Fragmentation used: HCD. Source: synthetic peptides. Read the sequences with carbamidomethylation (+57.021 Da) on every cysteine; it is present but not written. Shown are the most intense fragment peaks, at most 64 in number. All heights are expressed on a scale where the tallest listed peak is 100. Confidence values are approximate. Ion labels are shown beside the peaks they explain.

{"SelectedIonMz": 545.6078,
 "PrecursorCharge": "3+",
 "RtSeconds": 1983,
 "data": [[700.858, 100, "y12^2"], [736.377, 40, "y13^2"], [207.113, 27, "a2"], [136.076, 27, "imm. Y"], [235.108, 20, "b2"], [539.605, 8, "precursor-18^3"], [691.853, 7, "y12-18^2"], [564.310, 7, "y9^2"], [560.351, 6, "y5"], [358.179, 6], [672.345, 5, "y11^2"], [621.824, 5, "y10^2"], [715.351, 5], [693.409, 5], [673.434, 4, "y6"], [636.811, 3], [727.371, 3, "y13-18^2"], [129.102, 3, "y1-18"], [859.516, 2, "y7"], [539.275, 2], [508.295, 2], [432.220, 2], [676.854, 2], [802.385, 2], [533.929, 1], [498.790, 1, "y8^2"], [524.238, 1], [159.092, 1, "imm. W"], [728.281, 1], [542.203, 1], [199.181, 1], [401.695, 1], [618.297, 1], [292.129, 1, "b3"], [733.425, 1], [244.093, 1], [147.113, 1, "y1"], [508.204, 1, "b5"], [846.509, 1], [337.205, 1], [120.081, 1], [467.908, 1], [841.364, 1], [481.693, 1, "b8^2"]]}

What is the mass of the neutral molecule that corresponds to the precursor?
It is 1633.802 Da, since (m/z − 1.00728) × 3 gives that value.

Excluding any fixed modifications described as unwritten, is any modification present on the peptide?
Nope.

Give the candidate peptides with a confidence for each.
  YAGTDMHWIGLSRK (confident)